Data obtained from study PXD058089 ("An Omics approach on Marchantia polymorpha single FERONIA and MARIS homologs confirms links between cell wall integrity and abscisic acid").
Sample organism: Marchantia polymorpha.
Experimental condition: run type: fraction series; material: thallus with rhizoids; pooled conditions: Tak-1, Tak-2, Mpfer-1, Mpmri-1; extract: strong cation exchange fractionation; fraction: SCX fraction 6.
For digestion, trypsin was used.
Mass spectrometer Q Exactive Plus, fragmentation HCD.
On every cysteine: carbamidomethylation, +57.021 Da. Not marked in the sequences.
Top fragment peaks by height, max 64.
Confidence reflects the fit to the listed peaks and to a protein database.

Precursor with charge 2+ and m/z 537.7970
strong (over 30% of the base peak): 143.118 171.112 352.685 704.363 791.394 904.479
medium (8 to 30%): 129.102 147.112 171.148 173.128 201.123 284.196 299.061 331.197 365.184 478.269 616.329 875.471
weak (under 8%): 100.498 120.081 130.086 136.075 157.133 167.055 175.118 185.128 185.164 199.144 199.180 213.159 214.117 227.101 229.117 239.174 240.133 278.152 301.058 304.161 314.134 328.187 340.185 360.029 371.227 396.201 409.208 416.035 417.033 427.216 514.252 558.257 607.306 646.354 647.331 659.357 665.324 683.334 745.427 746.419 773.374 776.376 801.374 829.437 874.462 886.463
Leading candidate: AVLSPEISMK, probability 99%
PTMs: none
Elemental formula: C47H83N11O15S
Precursor mass error: +0.3 ppm
Share of listed intensity explained: 75%
Bond coverage: 8 of 9
Protein: Homoserine kinase (Mp_6g06640, A0AAF6BP83)
Taxon: Marchantia polymorpha
Order not fixed by the main ion series: A1-V2
Assignments: y1 = 147.112 | y2 = 278.152 | y3 = 365.184 | y4 = 478.269 | y5 = 607.306 | y5++ = 304.161 | y6 = 704.363 | y6++ = 352.685 | y7 = 791.394 | y7++ = 396.201 | y8 = 904.479 | b2 = 171.112 | b3 = 284.196 | b4 = 371.227 | y1-H2O = 129.102 | y1-NH3 = 130.086 | y8-H2O = 886.463 | a2 = 143.118 | internal LS-CO = 173.128 | internal VL-CO = 185.164 | internal LS = 201.123 | internal VL = 213.159 | internal PE = 227.101 | internal SPE = 314.134 | internal PEI = 340.185 | internal LSPE = 427.216 | internal PEISM = 558.257